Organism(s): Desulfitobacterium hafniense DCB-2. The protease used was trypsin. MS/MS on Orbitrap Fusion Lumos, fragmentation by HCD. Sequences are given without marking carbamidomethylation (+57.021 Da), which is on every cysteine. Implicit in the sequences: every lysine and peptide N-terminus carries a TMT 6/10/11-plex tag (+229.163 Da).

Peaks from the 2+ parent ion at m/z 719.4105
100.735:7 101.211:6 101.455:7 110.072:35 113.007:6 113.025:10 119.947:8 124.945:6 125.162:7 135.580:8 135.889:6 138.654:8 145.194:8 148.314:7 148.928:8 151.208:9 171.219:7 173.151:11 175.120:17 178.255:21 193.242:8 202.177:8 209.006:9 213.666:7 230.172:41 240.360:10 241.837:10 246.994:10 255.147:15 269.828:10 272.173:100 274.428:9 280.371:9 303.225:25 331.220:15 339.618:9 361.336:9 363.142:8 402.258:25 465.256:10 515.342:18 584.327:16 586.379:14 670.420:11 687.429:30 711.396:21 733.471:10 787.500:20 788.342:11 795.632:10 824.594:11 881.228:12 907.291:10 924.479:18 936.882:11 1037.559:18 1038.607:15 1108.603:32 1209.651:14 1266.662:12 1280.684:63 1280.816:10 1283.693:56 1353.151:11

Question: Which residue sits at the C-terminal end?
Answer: Arginine, symbol R.

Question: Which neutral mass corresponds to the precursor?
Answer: 1436.806 Da, found by subtracting 1.00728 from the m/z and multiplying the difference by 2.

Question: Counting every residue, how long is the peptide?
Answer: The peptide has 11 residues.

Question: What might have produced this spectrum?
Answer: TALATVHNEPR (prob. 99%)

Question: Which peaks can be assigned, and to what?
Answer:
175.120	y1
272.173	y2
331.220	b1
402.258	b2
515.342	b3
586.379	b4
687.429	b5
255.147	y2-NH3
303.225	a1
110.072	H immonium
230.172	cleaved tag